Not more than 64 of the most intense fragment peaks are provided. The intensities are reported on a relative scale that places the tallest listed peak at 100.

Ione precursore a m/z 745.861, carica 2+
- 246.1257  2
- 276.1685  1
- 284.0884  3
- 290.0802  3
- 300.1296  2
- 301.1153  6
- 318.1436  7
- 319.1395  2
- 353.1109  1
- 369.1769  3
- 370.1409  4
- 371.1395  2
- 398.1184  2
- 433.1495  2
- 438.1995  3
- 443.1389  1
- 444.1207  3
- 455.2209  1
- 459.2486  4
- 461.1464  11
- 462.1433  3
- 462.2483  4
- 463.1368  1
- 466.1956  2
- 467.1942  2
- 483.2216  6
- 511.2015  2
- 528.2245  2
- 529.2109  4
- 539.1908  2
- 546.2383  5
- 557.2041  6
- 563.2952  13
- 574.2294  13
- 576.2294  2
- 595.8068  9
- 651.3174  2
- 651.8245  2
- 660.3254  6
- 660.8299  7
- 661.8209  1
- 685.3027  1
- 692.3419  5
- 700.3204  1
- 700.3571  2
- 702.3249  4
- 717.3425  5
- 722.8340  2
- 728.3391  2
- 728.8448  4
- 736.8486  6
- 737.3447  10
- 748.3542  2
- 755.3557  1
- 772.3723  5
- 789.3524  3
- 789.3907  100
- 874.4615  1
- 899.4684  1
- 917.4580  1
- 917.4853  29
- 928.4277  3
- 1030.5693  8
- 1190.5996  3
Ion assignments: none
Proposed peptide: unassigned
Measured neutral mass: 1489.707 Da

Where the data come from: The sample originates from Adineta vaga. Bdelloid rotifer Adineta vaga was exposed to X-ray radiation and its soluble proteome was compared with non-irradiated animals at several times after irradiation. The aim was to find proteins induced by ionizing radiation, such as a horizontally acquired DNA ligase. Sample details: material: whole animal soluble protein extract. Enzymatic digestion was performed using trypsin. Spectrometer: timsTOF Pro.